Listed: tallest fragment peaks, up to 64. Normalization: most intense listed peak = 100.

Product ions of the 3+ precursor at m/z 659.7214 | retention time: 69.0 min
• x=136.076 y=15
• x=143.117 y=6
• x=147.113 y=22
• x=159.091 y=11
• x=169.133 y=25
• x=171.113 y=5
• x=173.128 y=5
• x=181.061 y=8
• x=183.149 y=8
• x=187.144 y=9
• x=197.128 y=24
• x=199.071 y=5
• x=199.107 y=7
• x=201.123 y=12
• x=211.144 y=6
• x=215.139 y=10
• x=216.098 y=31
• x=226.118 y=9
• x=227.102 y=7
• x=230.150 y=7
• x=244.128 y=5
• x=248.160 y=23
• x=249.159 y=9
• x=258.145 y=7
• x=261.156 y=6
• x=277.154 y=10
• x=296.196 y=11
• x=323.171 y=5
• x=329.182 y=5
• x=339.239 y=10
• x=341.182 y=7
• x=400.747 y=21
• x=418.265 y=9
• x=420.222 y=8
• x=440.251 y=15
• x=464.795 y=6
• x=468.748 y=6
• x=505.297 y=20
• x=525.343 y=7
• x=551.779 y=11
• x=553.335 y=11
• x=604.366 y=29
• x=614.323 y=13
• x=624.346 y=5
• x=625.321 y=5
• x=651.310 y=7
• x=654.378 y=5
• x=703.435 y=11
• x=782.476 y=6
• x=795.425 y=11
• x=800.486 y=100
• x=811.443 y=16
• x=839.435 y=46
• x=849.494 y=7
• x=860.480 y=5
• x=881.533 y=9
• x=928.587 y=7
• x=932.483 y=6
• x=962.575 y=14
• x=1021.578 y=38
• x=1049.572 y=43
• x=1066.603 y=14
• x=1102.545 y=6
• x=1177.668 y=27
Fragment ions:
int. GI-CO	143.12
y1	147.11
int. PV-CO	169.13
int. GI	171.11
int. PL-CO	183.15
int. IT-CO	187.14
int. PV	197.13
b2-NH3	199.07
y4-NH3^2+	201.12
int. PL	211.14
int. IT	215.14
b2	216.10
int. PGA	226.12
y2-H2O	230.15
int. VSG	244.13
y2	248.16
int. SGI	258.15
int. PVV	296.20
int. PGAP	323.17
b3	329.18
int. PLK	339.24
y8^2+	400.75
y4	418.27
b8^2+	420.22
int. PVVSG	440.25
y9^2+	464.80
b9^2+	468.75
y5	505.30
int. PVVSGI	553.34
y6	604.37
b5	614.32
y7	703.44
y8-H2O	782.48
y8	800.49
a8	811.44
b8	839.44
y17^2+	881.53
y9	928.59
a10	1021.58
b10	1049.57
b11	1177.67
Rank 1: SQLERPGAPLKPVVSGITK, probability 0.99
Modifications: none | Elemental formula: C88H153N25O26 | Bonds covered: 13 of 18 | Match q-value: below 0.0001 | From protein: Titin isoform X1 (ttn.1, A0AC58GHJ4) | Location: 25158-25176 | Taxon: Danio rerio | Neutral mass: 1976.142 Da

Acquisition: Organism: Danio rerio. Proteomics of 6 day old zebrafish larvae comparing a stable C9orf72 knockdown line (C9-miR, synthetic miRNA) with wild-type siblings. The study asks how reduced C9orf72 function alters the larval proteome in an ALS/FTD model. Sample conditions: material: whole larvae; time: 6 days post fertilization. The protein sample was treated with trypsin for digestion. Note that the instrument was Q Exactive.